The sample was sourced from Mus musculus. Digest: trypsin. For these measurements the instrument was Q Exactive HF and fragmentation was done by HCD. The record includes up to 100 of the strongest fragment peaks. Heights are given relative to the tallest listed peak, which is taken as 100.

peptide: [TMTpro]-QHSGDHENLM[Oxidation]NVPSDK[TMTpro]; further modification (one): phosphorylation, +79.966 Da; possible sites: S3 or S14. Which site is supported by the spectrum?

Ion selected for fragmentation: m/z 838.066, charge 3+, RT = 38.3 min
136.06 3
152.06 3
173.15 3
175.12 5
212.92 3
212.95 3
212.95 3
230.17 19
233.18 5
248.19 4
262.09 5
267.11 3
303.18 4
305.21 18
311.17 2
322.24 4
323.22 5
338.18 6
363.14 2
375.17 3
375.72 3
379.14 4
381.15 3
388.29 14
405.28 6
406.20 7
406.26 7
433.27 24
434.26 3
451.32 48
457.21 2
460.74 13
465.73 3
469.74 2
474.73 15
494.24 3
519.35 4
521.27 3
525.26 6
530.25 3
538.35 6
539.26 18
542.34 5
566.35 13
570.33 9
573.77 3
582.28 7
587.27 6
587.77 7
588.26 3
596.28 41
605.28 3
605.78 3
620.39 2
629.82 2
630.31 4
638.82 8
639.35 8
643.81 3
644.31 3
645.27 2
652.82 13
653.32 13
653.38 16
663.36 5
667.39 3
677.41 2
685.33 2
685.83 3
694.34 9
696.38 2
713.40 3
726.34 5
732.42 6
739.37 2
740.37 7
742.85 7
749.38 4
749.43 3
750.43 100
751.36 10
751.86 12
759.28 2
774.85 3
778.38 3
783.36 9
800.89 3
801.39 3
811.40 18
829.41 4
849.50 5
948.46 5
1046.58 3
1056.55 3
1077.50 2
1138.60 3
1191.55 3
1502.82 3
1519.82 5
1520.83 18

The location is S3: [TMTpro]-QHS[Phospho]GDHENLM[Oxidation]NVPSDK[TMTpro]. The assignment to S3 agrees with y(3) at 653.38, y(4) at 750.43 and y(5) at 849.50, while the assignment to S14 does not.

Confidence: high
Ions assigned:
262.09 int(M[Oxidation]N)
267.11 int(HE)
305.21 tag ion
311.17 int(NVP)
363.14 int(HEN-H2O)
375.17 int(NLM[Oxidation])
375.72 y(4)++
381.15 int(HEN)
405.28 a(1)
406.20 b(5)-H3PO4++
433.27 b(1)
451.32 y(1)
474.73 b(6)-H3PO4++
494.24 int(HENL)
539.26 b(7)-H3PO4++
542.34 a(2)
566.35 y(2)
570.33 b(2)
596.28 b(8)-H3PO4++
639.35 b(3)-H3PO4
645.27 b(8)++
652.82 b(9)-H3PO4++
653.32 b(9)-H3PO4++ iso1
653.38 y(3)
696.38 b(4)-H3PO4
726.34 b(10)-H3PO4++
732.42 y(4)-H2O
750.43 y(4)
783.36 b(11)-H3PO4++
811.40 b(5)-H3PO4
849.50 y(5)
948.46 b(6)-H3PO4
1046.58 y(7)-CH4SO
1077.50 b(7)-H3PO4
1191.55 b(8)-H3PO4